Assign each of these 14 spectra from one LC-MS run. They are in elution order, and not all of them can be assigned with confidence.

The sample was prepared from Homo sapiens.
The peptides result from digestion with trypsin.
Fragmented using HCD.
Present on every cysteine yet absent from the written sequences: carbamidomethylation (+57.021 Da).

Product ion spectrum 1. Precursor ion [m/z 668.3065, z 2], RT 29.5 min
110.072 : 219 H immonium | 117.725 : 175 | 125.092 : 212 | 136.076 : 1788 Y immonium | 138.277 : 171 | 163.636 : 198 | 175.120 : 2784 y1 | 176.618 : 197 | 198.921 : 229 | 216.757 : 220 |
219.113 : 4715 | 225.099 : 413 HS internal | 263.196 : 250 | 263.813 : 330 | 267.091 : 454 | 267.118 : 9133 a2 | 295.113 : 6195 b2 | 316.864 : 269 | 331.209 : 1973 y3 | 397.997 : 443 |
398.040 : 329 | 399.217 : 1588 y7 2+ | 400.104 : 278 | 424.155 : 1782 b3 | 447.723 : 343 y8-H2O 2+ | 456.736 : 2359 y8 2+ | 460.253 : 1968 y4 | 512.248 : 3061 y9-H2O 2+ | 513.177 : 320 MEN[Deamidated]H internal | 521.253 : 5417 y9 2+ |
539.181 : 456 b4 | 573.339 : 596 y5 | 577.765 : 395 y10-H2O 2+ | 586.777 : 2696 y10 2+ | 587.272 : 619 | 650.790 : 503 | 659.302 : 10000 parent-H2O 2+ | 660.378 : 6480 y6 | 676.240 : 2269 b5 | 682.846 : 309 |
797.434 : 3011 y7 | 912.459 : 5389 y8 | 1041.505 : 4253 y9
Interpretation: YMEN[Deamidated]HSIEGVR
ID confidence: 99%
Elemental formula: C56H86N16O20S

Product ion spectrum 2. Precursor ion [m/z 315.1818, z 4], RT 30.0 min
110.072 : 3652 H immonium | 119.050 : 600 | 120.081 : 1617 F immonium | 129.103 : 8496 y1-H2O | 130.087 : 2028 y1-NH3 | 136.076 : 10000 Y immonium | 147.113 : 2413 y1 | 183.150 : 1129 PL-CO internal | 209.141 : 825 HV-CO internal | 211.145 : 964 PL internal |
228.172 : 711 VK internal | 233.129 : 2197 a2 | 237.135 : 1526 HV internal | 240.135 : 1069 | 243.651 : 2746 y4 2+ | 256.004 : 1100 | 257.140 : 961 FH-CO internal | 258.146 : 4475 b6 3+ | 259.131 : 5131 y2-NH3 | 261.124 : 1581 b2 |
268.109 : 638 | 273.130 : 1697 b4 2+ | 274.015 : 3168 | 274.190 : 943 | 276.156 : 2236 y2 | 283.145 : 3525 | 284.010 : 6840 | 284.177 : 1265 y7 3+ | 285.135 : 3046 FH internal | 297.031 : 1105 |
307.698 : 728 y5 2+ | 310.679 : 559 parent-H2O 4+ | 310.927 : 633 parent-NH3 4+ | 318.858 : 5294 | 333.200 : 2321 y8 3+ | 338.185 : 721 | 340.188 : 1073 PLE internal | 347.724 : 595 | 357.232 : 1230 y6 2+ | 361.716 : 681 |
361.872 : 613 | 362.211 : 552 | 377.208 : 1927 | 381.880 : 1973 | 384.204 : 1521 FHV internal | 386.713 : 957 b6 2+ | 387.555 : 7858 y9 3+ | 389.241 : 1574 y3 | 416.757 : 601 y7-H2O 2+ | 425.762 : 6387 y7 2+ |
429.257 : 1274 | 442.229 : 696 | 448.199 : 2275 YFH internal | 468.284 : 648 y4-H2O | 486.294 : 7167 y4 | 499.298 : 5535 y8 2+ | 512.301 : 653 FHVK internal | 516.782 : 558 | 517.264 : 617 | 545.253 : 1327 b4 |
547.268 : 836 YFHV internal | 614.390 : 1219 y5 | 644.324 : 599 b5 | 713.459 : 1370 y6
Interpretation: PYFHVKPLEK
ID confidence: 99%
Elemental formula: C62H92N14O14

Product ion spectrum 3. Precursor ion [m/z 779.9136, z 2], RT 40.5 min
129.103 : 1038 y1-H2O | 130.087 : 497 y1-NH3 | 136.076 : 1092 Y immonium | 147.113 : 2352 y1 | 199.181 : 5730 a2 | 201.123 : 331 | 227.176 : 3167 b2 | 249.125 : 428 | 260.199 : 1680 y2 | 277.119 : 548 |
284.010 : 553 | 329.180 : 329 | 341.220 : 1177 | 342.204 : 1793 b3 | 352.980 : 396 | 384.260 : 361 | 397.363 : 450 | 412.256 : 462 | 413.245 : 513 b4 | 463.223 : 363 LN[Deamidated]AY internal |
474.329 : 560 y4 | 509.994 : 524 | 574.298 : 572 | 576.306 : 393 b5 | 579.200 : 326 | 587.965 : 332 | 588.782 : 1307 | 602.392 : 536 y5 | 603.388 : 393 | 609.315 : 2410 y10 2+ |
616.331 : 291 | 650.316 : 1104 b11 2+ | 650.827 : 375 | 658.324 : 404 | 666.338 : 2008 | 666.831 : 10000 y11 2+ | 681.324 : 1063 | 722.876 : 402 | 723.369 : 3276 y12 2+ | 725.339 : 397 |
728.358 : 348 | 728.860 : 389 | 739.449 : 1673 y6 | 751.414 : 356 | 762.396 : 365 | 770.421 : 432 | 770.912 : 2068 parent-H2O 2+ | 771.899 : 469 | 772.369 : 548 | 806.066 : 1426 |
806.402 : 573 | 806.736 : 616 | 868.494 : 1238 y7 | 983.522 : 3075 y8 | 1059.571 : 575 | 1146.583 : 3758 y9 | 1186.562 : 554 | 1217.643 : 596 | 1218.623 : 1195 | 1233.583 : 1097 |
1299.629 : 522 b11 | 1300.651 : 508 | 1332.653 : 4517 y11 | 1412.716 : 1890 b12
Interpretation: LLN[Deamidated]AYDEHQTLLK
ID confidence: 99%
Elemental formula: C70H111N17O23

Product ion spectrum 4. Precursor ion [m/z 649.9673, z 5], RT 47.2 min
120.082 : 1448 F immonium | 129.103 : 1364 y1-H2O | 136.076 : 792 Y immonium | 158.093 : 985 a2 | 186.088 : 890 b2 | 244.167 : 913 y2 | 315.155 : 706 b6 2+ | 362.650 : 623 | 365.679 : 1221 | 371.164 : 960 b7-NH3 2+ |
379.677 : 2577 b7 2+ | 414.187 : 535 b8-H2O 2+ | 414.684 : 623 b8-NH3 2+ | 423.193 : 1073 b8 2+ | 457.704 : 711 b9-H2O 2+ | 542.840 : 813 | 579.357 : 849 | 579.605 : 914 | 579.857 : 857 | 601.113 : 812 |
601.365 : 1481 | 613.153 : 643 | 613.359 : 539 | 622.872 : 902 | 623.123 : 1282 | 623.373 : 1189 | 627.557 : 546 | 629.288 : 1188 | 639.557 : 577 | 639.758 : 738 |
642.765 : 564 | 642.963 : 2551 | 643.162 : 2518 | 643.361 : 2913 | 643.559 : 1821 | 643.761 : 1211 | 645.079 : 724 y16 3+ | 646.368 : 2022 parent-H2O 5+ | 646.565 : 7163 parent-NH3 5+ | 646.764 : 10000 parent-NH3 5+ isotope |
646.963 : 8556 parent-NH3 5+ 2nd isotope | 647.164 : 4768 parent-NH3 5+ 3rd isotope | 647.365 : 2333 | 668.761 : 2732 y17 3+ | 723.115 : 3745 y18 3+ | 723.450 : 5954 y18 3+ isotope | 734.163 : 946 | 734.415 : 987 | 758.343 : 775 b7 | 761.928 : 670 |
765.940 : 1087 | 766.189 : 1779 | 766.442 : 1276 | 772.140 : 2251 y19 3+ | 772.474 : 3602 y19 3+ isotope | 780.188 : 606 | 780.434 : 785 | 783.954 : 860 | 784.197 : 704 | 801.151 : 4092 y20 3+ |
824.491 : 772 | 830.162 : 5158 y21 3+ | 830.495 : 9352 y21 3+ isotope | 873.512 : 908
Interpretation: NAKSNNESSFYAVKLARHLFKIQKNLPK
ID confidence: 90%
Elemental formula: C147H237N43O40

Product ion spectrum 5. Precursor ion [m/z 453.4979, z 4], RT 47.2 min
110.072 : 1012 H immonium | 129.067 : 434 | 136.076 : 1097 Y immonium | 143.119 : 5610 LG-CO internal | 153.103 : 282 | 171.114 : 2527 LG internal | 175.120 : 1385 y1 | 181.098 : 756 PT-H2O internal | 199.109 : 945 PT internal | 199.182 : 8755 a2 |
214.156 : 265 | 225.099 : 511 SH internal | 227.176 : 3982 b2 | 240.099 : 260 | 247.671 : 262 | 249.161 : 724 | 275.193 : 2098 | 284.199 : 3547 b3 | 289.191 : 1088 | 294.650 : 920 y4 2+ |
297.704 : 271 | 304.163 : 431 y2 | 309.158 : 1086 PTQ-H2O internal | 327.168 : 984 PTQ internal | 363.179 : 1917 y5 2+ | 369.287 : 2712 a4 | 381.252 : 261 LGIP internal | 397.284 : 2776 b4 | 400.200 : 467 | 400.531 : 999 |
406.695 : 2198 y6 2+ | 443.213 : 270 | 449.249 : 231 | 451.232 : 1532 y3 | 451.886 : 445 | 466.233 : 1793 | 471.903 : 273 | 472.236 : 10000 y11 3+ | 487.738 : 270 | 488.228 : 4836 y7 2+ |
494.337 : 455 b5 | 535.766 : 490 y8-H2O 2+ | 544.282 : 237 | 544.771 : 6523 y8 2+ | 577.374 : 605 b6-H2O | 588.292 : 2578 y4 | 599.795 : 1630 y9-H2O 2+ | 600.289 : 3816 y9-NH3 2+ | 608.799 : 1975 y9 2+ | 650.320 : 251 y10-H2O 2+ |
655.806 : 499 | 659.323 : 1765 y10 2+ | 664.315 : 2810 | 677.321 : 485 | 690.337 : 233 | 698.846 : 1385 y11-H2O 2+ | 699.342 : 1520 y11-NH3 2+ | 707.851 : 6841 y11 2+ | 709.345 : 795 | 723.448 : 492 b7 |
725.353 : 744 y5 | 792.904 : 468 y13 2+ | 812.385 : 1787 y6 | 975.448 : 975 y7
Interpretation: ILGIPTQLYSHHFQ[Deamidated]R
ID confidence: 99%
Elemental formula: C84H127N23O22

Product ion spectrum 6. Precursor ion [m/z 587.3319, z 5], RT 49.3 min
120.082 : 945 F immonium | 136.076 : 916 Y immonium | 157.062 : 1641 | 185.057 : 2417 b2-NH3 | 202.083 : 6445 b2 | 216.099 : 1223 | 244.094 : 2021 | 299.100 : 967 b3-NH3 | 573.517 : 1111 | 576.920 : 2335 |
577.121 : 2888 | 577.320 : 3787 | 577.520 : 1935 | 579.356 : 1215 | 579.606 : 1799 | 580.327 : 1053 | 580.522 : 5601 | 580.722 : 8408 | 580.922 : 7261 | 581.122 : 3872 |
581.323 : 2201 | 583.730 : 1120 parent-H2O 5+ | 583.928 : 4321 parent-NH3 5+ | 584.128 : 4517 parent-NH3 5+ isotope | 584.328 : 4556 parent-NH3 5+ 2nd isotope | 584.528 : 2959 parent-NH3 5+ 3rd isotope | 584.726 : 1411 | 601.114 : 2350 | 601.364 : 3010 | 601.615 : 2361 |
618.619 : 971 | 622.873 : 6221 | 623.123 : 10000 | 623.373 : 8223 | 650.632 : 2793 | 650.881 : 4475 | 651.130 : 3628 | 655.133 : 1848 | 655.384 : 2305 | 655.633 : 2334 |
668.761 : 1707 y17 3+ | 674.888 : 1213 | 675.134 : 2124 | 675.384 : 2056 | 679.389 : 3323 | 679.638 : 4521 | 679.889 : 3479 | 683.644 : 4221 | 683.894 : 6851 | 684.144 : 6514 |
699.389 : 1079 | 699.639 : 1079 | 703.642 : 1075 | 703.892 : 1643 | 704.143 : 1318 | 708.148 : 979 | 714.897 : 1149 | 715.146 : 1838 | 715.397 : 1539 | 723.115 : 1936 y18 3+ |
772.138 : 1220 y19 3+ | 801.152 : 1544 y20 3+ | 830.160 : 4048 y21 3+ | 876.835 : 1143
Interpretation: SNNESSFYAVKLARHLFKIQKNLPK
ID confidence: 90%
Elemental formula: C134H214N38O36

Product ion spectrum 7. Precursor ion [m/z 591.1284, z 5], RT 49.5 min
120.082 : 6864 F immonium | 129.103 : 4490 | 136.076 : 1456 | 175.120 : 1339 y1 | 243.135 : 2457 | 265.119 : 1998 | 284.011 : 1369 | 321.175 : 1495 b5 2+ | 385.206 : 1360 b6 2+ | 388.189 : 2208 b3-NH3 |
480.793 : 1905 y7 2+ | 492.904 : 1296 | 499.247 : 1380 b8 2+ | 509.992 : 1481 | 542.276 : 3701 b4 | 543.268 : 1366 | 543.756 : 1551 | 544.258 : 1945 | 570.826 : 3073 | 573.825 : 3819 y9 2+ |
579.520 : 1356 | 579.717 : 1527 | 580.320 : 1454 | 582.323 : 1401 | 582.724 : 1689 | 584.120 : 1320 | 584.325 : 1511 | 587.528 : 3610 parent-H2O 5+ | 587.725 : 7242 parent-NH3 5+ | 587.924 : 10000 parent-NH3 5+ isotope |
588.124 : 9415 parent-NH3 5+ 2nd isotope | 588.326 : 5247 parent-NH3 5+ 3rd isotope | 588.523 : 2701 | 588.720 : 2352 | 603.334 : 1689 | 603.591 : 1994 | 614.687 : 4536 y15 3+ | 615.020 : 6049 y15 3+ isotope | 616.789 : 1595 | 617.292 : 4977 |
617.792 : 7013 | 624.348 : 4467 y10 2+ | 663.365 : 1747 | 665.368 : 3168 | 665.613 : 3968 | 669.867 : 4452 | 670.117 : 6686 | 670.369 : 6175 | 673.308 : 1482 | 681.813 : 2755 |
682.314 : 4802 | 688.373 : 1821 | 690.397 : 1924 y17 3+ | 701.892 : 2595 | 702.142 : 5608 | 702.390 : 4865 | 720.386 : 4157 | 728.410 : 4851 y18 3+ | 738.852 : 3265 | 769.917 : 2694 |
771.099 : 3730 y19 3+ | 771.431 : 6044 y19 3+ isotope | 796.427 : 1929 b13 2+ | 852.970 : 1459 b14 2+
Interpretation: FKEHVQNNLPRDLLTGEQFIQLRR
ID confidence: 99%
Elemental formula: C131H211N41O37

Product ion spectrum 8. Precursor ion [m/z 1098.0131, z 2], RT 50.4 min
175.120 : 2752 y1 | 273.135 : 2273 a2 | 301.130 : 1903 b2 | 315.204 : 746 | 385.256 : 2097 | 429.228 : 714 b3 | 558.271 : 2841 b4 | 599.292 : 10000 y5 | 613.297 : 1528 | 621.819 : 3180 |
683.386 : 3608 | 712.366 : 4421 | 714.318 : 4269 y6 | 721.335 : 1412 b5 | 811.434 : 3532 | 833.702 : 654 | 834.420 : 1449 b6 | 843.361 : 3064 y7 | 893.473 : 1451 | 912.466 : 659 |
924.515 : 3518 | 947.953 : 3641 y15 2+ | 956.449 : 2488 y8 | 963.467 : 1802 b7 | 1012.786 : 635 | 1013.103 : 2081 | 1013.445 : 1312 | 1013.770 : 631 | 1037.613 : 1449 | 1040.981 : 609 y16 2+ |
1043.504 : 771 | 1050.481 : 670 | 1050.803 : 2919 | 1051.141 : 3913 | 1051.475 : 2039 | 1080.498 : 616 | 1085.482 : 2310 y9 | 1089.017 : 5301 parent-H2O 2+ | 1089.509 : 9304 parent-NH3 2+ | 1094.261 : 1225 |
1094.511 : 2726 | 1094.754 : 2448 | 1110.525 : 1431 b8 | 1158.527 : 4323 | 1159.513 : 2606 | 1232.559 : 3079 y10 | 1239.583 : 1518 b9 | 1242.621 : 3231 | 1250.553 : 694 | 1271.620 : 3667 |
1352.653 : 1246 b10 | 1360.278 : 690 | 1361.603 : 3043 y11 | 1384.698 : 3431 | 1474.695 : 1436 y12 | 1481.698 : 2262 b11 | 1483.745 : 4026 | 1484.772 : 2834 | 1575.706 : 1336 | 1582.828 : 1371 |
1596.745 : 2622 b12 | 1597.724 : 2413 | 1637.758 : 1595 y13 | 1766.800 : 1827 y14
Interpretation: NWKEYLEFEIEN[Deamidated]GTHER
ID confidence: 99%
Elemental formula: C98H139N25O33

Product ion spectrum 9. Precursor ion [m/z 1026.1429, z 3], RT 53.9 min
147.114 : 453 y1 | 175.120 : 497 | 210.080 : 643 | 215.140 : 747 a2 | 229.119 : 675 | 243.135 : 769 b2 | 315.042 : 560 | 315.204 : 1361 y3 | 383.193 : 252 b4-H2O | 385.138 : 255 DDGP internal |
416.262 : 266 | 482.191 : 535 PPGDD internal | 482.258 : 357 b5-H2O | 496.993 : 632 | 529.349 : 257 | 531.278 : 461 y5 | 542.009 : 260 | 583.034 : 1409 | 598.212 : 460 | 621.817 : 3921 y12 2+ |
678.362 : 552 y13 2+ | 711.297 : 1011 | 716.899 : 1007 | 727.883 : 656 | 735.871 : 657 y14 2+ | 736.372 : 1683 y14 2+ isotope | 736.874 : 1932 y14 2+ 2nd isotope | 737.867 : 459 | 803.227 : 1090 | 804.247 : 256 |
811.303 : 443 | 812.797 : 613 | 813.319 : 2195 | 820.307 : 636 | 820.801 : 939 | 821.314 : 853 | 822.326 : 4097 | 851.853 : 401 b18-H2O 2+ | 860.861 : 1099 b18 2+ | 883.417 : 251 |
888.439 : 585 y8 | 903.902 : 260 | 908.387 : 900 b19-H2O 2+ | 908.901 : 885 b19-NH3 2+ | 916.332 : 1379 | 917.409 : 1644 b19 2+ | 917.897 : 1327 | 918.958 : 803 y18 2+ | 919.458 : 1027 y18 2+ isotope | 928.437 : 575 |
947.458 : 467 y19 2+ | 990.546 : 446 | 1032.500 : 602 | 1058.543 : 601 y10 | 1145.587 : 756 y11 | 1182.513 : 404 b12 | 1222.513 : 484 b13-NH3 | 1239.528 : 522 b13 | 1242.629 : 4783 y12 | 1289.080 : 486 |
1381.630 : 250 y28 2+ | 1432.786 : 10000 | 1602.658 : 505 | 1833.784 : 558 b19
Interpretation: ELASVNGHSGDDGPPGDDLPSGIEDITDPAK at M+1
ID confidence: 90%
Elemental formula: C128H199N35O53

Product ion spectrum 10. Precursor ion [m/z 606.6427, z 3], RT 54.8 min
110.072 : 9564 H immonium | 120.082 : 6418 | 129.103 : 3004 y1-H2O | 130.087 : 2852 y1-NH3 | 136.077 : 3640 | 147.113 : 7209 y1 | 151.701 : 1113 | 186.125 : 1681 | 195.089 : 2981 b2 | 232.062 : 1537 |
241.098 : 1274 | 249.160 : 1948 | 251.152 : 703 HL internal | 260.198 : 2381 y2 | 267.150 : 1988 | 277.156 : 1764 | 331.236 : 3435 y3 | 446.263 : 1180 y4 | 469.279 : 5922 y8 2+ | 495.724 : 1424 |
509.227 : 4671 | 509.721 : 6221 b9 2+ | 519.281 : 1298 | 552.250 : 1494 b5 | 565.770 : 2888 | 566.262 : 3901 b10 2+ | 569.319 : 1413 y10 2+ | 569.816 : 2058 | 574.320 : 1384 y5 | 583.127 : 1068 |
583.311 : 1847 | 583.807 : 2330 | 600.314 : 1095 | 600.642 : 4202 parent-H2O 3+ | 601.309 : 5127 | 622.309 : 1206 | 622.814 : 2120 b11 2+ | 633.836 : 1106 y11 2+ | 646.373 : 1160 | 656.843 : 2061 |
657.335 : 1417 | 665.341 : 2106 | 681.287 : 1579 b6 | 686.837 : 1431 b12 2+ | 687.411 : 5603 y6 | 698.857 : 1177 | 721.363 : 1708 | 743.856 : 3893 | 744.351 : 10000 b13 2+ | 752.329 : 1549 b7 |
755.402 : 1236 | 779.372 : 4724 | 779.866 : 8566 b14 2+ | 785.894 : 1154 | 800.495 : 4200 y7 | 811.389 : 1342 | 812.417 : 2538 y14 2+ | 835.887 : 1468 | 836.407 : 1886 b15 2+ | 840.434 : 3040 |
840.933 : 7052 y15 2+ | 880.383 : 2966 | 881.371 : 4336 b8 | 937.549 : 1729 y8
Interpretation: HGN[Deamidated]LEEAEHLLQDAIK
ID confidence: 99%
Elemental formula: C78H124N22O28

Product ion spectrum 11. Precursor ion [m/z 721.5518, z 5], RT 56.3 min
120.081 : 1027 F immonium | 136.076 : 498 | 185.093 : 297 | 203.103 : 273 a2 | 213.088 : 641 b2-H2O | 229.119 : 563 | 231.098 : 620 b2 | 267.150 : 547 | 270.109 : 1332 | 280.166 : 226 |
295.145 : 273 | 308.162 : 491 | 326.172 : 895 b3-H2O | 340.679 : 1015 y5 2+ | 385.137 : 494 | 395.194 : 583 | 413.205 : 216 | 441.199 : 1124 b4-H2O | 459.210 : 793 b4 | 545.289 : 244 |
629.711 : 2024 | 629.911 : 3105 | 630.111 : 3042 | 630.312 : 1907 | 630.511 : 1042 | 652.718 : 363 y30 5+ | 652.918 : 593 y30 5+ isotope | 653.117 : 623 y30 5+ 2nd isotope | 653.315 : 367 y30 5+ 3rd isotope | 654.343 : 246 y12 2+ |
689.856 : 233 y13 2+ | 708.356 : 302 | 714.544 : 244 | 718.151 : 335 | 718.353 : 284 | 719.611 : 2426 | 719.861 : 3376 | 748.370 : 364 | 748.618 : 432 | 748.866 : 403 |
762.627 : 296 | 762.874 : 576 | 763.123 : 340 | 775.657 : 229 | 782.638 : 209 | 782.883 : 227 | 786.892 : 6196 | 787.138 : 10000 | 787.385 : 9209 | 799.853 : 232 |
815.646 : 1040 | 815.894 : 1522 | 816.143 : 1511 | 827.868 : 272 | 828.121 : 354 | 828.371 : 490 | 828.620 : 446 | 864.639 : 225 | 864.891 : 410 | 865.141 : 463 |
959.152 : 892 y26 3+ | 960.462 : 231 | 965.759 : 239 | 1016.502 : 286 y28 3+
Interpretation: ETLDPGDPETNNTIRGTFEHAVLAAGTDFRSDR at M+1
ID confidence: 60%

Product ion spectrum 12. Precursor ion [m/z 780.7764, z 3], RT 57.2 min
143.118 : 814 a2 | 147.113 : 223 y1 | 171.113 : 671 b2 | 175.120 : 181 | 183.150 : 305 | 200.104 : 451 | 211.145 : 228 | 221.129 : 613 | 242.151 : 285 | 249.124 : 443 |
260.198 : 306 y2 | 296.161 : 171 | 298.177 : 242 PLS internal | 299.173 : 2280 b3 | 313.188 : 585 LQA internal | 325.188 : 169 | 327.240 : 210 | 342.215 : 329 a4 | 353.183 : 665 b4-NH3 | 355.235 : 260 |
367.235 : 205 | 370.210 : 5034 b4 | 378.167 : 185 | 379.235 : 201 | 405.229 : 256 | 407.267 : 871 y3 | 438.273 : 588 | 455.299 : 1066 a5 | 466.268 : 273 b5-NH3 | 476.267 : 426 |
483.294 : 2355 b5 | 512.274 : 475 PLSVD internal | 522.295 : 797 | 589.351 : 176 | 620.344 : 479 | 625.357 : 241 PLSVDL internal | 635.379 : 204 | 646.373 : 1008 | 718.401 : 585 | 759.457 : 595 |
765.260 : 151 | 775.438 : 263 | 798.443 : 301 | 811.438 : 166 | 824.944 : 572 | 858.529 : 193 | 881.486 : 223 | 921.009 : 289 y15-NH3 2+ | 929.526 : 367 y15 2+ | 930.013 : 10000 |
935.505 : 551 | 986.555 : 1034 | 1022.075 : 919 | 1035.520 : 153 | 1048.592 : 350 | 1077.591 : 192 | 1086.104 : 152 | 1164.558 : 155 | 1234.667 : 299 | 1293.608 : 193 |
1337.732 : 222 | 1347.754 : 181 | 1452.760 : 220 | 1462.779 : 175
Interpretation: GLQAIPLSVDLWIHYINFLK
ID confidence: 90%
Elemental formula: C114H174N26O27

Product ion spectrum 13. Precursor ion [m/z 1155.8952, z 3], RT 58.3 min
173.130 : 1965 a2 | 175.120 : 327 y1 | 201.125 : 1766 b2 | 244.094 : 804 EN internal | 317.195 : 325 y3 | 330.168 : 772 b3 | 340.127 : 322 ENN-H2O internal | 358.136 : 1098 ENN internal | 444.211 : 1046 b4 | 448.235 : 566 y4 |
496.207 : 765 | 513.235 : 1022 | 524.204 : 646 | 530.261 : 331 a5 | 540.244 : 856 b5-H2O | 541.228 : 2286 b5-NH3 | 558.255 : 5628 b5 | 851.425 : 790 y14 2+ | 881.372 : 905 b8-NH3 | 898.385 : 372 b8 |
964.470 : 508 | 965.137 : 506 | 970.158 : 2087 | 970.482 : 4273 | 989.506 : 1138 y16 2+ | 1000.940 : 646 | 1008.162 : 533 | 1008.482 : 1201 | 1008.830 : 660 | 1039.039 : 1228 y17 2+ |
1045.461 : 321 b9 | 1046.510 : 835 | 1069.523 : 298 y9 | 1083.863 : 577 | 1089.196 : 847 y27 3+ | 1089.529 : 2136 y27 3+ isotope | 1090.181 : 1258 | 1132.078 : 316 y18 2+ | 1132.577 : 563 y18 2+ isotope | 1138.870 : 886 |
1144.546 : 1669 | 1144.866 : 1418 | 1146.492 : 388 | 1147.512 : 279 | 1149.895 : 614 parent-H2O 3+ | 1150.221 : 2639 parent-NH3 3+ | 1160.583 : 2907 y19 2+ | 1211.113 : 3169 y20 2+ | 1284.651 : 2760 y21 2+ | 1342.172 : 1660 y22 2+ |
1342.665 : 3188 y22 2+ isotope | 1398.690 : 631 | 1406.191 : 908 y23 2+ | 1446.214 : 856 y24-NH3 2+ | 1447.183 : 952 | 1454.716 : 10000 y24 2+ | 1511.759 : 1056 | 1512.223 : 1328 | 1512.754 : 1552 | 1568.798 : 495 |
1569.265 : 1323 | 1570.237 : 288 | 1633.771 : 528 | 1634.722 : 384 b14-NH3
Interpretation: TVENNPQDFTGWVYLLQYVEQENHLMAAR
ID confidence: 99%
Elemental formula: C155H229N41O48S

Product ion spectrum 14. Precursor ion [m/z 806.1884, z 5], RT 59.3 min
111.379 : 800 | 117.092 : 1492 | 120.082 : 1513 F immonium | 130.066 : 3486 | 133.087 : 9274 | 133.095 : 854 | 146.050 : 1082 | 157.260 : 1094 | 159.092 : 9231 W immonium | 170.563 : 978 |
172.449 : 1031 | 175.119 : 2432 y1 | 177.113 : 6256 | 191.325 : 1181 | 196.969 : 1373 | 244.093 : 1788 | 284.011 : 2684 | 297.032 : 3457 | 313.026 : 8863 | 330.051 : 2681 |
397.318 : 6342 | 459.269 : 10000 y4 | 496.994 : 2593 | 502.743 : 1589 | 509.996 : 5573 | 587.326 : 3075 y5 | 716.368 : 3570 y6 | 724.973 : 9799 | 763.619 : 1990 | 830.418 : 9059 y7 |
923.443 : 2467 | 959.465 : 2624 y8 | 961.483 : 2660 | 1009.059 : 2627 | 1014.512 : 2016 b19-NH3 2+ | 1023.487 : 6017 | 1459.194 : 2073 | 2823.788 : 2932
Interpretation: GTFEHAVLAAGTDFRSDRLWEMYINWENEQGNLR at M+1
ID confidence: 50%
Could also be: GTFEHAVLAAGTDFRSDRLWEMYIN[Deamidated]WENEQGNLR (prob. 5%)